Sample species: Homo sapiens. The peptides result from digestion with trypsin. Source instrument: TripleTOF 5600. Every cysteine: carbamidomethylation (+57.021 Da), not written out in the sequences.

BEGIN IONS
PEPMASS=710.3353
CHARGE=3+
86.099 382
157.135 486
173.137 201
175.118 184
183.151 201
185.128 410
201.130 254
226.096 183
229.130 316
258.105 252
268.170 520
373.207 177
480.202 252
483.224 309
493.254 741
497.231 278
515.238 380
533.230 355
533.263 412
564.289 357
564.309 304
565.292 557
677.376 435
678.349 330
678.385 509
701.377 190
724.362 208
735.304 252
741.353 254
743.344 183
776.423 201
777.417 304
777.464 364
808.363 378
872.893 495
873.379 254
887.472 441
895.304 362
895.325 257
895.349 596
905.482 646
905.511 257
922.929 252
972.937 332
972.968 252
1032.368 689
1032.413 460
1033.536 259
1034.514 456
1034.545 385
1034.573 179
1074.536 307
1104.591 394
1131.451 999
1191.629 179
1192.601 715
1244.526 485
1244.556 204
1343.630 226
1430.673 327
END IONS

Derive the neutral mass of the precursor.
The value is 2127.984 Da, the product of (m/z − 1.00728) and 3.

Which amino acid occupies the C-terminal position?
Arginine, written R.

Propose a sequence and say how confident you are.
AITVENASVLVHCSDGWDR - 99%

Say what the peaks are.
175.12	y1+
735.30	y6+
895.33	y7+
1032.41	y8+
1131.45	y9+
1244.56	y10+
1343.63	y11+
1430.67	y12+
808.36	y14++
872.89	y15++
972.94	y17++
185.13	b2+
515.24	y4-H2O+
268.17	b3-H2O+
157.14	a2+
86.10	Imm-L/I

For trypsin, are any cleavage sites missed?
Count: 0.

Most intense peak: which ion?
m/z 1131.451 = y9+; the last 9 residues (VHCSDGWDR), charge 1+.